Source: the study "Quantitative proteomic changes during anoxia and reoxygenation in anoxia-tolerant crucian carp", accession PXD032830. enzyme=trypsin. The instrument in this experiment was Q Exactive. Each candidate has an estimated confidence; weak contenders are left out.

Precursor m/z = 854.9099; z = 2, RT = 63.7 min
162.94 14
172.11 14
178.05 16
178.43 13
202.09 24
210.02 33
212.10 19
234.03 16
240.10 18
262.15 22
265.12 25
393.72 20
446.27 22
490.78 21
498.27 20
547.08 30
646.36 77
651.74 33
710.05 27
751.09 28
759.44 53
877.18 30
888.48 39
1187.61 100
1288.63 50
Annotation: 262.15 y(2), 446.27 y(4), 646.36 y(6), 759.44 y(7), 888.48 y(8), 1187.61 y(11), 265.12 a(2)
Rank 1: YEQTGNQELAEALSR (almost certain)
Modified residues: none
Intensity explained: 44%
Bonds covered: 6 of 14
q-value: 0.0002
Observed mass: 1707.805 Da